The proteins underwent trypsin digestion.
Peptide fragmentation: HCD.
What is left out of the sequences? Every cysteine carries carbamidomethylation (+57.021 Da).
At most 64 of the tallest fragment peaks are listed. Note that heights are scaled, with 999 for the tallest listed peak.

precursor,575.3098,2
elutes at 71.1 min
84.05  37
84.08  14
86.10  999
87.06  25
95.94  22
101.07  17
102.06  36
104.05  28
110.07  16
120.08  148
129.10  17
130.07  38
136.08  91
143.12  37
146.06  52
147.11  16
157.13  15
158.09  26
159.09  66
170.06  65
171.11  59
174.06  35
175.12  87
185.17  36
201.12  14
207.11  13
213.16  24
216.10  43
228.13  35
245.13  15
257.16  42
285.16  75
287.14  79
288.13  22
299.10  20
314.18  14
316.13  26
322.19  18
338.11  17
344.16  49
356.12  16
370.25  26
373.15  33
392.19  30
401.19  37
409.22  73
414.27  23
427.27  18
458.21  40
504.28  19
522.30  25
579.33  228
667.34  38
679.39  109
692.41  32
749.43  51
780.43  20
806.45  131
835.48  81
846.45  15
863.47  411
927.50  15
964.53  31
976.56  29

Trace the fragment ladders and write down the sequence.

The precursor at m/z 575.3098, charge 2+, has a neutral mass of 1148.605 Da.

The y series goes from the C-terminus, and its starting value is water plus a proton (19.018):
y1 175.12: +156.10 = R
y2 322.19: +147.07 = F
y3 409.22: +87.03 = S
y4 522.30: +113.08 = L/I
y5 579.33: +57.03 = G
y6 692.41: +113.08 = L/I
y7 749.43: +57.02 = G
y8 806.45: +57.02 = G
y9 863.47: +57.02 = G
y10 976.56: +113.09 = L/I
The gap from the last y ion to the whole peptide (MH+) is 173.05, which corresponds to M with the terminal +42.01

b series | from N-terminus | start H+ (1.007):
b1 174.06: +173.05 = M with the terminal +42.01
b2 287.14: +113.08 = L/I
b3 344.16: +57.02 = G
b4 401.19: +57.03 = G
b5 458.21: +57.02 = G

Assigned peptide [+42.0106]-MIGGGIGISFR, theoretical mass 1148.601 Da. Note that the steps do not separate L from I.

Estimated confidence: 0.99
Peaks accounted for: y1+ +R (175.12), y2+ +F (322.19), y3+ +S (409.22), y4+ +I (522.30), y5+ +G (579.33), y6+ +I (692.41), y7+ +G (749.43), y8+ +G (806.45), y9+ +G (863.47), y10+ +I (976.56), b1+ +[+42.0106]-M (174.06), b2+ +I (287.14), b3+ +G (344.16), b4+ +G (401.19), b5+ +G (458.21), y1-NH3+ (158.09), y3-NH3+ (392.19), y9-NH3+ (846.45), a1+ (146.06), int(IG-CO) (143.12), int(IG) (171.11), int(IS) (201.12), int(IGG) (228.13), int(IGGG) (285.16), imm(L/I) (86.10), imm(M) (104.05), imm(F) (120.08)